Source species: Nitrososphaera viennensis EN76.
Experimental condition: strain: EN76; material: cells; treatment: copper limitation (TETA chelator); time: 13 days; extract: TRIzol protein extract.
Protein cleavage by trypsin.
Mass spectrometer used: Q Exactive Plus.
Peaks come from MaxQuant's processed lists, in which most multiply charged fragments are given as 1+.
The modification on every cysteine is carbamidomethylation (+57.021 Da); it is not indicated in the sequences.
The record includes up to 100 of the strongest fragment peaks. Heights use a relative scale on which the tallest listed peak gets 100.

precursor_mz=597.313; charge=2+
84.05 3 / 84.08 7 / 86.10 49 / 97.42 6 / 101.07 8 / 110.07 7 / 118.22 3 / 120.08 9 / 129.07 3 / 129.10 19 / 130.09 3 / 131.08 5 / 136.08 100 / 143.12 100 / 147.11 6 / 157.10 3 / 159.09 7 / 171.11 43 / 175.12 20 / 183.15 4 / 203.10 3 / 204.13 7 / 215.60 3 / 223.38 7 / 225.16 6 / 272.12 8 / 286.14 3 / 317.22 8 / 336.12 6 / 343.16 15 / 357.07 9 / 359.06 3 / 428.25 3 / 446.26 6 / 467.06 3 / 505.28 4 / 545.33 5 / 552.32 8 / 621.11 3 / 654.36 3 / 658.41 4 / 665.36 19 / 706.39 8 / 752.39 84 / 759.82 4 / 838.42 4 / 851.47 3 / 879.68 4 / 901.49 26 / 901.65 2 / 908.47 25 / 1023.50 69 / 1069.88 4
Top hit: AVDGVSFTLER (99%)
Chemical formula: C52H84N14O18 | Explained intensity: 61% | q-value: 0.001 | From protein: Peptide/opine/nickel ABC uptake transporter, ATP-binding protein (appF, A0A060HRQ3) | Species: Nitrososphaera viennensis | Residues whose order the peaks leave open: A1-V2, F7-E10
Annotation: 84.05 is E-H2O immonium, 86.10 is L/I immonium, 120.08 is F immonium, 129.10 is int(GV-CO), 143.12 is a2, 157.10 is int(GV), 171.11 is b2, 175.12 is y1, 272.12 is int(VDG), 286.14 is b3, 343.16 is b4, 665.36 is y5, 752.39 is y6, 851.47 is y7, 908.47 is y8, 1023.50 is y9